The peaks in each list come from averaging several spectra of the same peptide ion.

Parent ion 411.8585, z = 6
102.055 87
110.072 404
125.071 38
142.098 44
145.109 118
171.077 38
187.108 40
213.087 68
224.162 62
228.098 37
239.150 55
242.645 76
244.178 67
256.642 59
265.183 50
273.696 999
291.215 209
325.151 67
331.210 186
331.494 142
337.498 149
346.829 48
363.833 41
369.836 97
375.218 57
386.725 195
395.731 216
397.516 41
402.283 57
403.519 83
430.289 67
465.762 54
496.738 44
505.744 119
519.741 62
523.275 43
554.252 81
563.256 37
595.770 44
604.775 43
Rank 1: [iTRAQ4plex]-VMHTQC[Carbamidomethyl]HSTPDS[Phospho]AEDVRK[iTRAQ4plex]
Confidence: 55%
Alternative assignments: [iTRAQ4plex]-VMHTQC[Carbamidomethyl]HST[Phospho]PDSAEDVRK[iTRAQ4plex] - 30%; [iTRAQ4plex]-VMHTQC[Carbamidomethyl]HS[Phospho]TPDSAEDVRK[iTRAQ4plex] - 15%
Source protein: Alpha-2-HS-glycoprotein (Ahsg, P29699) | Organism: Mus musculus
Ion assignments, assuming the first:
y1 291.215
y2²⁺ 224.162
y3²⁺ 273.696
y4²⁺ 331.210
y5²⁺ 395.731
b1 244.178
b2 375.218
b3²⁺ 256.642
b7²⁺ 519.741
b7³⁺ 346.829
b8²⁺ 563.256
y2-NH3 430.289
y3-NH3²⁺ 265.183
y5-H2O²⁺ 386.725
y7-H3PO4²⁺ 465.762
y7-H2O²⁺ 505.744
y8-H3PO4²⁺ 523.275
b8-H2O²⁺ 554.252
b9-H2O²⁺ 604.775
internal PD 213.087
imm E 102.055
imm H 110.072
cleaved tag 145.109

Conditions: Species: Mus musculus. Fragmentation by HCD.